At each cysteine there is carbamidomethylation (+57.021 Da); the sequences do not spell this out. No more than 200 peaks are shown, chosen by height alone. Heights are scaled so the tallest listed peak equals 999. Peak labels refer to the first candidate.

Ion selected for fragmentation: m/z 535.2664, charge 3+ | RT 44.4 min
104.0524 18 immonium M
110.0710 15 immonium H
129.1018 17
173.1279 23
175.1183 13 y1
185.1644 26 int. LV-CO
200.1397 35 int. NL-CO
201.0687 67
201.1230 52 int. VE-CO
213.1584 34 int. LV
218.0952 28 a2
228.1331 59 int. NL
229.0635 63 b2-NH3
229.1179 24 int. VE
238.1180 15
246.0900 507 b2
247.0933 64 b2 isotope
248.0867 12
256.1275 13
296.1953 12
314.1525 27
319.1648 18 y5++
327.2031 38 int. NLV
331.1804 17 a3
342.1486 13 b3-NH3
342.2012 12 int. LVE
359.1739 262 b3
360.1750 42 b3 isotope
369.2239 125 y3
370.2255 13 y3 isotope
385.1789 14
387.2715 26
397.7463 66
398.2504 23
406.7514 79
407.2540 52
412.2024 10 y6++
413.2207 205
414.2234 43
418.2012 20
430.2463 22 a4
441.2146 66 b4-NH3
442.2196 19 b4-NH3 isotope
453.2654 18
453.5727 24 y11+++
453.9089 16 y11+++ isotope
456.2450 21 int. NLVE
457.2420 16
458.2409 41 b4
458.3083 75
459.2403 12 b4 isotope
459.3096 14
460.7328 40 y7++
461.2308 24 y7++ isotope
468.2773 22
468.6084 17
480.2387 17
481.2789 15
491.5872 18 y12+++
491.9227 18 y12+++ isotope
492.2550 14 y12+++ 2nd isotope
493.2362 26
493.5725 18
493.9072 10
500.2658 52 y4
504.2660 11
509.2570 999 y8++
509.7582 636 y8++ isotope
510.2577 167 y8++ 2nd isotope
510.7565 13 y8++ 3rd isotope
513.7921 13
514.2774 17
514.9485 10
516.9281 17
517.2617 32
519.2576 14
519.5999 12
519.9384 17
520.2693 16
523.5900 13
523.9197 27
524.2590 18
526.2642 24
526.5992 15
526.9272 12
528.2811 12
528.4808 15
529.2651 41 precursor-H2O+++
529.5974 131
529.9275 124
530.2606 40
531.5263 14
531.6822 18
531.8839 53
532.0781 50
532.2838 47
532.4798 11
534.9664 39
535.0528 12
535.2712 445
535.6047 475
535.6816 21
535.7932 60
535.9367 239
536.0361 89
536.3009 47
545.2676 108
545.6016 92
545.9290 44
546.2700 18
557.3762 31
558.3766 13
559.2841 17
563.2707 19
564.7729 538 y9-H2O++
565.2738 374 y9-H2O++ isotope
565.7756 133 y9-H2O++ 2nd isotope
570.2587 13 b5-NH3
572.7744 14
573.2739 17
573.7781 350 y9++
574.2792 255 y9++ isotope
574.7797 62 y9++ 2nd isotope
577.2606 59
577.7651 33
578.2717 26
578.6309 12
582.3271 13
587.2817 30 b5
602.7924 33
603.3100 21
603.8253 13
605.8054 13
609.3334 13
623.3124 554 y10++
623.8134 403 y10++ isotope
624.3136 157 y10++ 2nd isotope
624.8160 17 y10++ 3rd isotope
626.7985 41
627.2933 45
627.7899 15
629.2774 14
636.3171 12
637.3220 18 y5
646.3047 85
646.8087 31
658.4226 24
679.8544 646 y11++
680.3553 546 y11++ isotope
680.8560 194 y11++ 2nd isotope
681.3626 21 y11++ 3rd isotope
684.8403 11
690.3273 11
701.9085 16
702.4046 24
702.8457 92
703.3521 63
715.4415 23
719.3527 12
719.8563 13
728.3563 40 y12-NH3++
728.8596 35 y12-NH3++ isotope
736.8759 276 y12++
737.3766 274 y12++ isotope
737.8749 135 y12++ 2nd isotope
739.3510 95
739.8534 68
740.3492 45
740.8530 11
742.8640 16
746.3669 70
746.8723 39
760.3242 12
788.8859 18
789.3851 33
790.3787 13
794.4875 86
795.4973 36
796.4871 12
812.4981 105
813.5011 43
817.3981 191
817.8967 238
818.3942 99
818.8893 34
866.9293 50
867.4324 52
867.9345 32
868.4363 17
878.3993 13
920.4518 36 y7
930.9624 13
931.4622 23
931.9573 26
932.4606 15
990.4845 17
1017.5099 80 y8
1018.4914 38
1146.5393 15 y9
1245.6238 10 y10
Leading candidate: MNLVEPPWHMPPR - 99%
Modified residues: none | Chemical formula: C73H110N20O17S2 | Precursor mass error: -1.6 ppm | Matched intensity: 60% | Observed mass: 1602.777 Da | Stretches of unproven order: none

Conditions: The sample: run type: standard. The spectra were recorded with HCD fragmentation. Origin: chemical peptide synthesis.